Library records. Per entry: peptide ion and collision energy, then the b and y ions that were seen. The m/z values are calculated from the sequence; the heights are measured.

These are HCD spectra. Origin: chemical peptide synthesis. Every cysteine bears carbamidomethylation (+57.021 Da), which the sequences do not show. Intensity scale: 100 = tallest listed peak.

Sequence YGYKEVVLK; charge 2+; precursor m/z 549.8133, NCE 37
<peaks>
147.1128 [100.0] "y1"
221.0921 [28.0] "b2"
260.1969 [59.0] "y2"
358.2393 [10.0] "y6 2+"
359.2653 [19.0] "y3"
370.6843 [3.0] "b6 2+"
384.1554 [11.0] "b3"
420.2185 [1.0] "b7 2+"
439.7709 [13.0] "y7 2+"
458.3337 [18.0] "y4"
468.2816 [31.0] "y8 2+"
512.2504 [10.0] "b4"
587.3763 [36.0] "y5"
641.2930 [35.0] "b5"
715.4713 [37.0] "y6"
740.3614 [61.0] "b6"
839.4298 [37.0] "b7"
878.5346 [12.0] "y7"
935.5560 [24.0] "y8"
952.5139 [4.0] "b8"
</peaks>

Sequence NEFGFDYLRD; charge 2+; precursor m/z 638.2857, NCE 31
<peaks>
244.0928 [79.0] "b2"
290.1459 [11.0] "y2"
391.1612 [27.0] "b3"
403.2299 [12.0] "y3"
414.6980 [1.0] "y6 2+"
448.1827 [4.0] "b4"
516.7429 [2.0] "y8 2+"
566.2933 [37.0] "y4"
681.3203 [35.0] "y5"
828.3887 [27.0] "y6"
885.4101 [100.0] "y7"
1032.4785 [90.0] "y8"
1161.5211 [2.0] "y9"
</peaks>

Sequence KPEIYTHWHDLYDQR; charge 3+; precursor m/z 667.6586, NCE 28
<peaks>
175.1190 [5.1] "y1"
226.1550 [12.8] "b2"
303.1775 [100.0] "y2"
418.2045 [5.1] "y3"
435.2294 [5.1] "b7 2+"
468.2816 [2.6] "b4"
473.7225 [20.5] "y7 2+"
528.2691 [5.1] "b8 2+"
566.7621 [12.8] "y8 2+"
581.2678 [7.7] "y4"
596.7985 [7.7] "b9 2+"
635.2916 [5.1] "y9 2+"
654.3120 [12.8] "b10 2+"
685.8154 [5.1] "y10 2+"
694.3519 [15.4] "y5"
710.8541 [5.1] "b11 2+"
732.3926 [7.7] "b6"
767.3471 [12.8] "y11 2+"
809.3788 [25.6] "y6"
823.8892 [15.4] "y12 2+"
849.8992 [41.0] "b13 2+"
869.4516 [15.4] "b7"
888.4105 [20.5] "y13 2+"
936.9368 [69.2] "y14 2+"
946.4377 [23.1] "y7"
1055.5309 [7.7] "b8"
1132.5171 [7.7] "y8"
1269.5759 [5.1] "y9"
</peaks>

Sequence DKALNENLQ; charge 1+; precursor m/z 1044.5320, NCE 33
<peaks>
147.0764 [38.0] "y1"
244.1292 [45.0] "b2"
260.1605 [31.0] "y2"
315.1663 [74.0] "b3"
374.2034 [21.0] "y3"
503.2460 [8.0] "y4"
542.2933 [37.0] "b5"
617.2889 [19.0] "y5"
671.3359 [100.0] "b6"
730.3730 [11.0] "y6"
785.3788 [75.0] "b7"
801.4101 [7.0] "y7"
898.4629 [70.0] "b8"
929.5051 [12.0] "y8"
</peaks>

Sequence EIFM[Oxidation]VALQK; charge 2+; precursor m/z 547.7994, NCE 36
<peaks>
147.1128 [39.0] "y1"
243.1339 [28.0] "b2"
275.1714 [45.0] "y2"
388.2554 [54.0] "y3"
390.2024 [6.0] "b3"
426.7360 [12.0] "y7 2+"
459.2926 [90.0] "y4"
537.2377 [4.0] "b4"
558.3610 [100.0] "y5"
705.3964 [50.0] "y6"
852.4648 [40.0] "y7"
</peaks>

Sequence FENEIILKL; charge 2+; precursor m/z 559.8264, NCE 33
<peaks>
132.1019 [28.0] "y1"
260.1969 [100.0] "y2"
277.1183 [70.0] "b2"
373.2809 [48.0] "y3"
391.1612 [24.0] "b3"
486.3650 [40.0] "y4"
520.2038 [33.0] "b4"
599.4490 [25.0] "y5"
633.2878 [19.0] "b5"
728.4916 [12.0] "y6"
746.3719 [16.0] "b6"
842.5346 [90.0] "y7"
971.5771 [37.0] "y8"
</peaks>

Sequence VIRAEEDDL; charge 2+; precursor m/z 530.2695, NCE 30
<peaks>
132.1019 [46.0] "y1"
213.1598 [7.0] "b2"
247.1288 [26.0] "y2"
349.6952 [2.0] "b6 2+"
362.1558 [2.0] "y3"
369.2609 [6.0] "b3"
407.2087 [5.0] "b7 2+"
440.2980 [2.0] "b4"
464.7222 [9.0] "b8 2+"
569.3406 [18.0] "b5"
698.3832 [20.0] "b6"
813.4101 [44.0] "b7"
847.3792 [12.0] "y7"
928.4371 [100.0] "b8"
960.4633 [5.0] "y8"
</peaks>

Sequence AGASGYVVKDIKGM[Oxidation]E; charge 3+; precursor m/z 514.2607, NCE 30
<peaks>
129.0659 [39.0] "b2"
148.0604 [3.0] "y1"
200.1030 [10.0] "b3"
287.1350 [3.0] "b4"
295.0958 [3.0] "y2"
352.1173 [10.0] "y3"
418.7128 [3.0] "y7 2+"
468.2469 [4.0] "y8 2+"
480.2122 [8.0] "y4"
517.7812 [7.0] "y9 2+"
593.2963 [8.0] "y5"
599.3128 [7.0] "y10 2+"
627.8235 [30.0] "y11 2+"
671.3396 [85.0] "y12 2+"
706.8582 [60.0] "y13 2+"
708.3232 [12.0] "y6"
735.3689 [100.0] "y14 2+"
836.4182 [15.0] "y7"
935.4866 [15.0] "y8"
1034.5551 [7.0] "y9"
</peaks>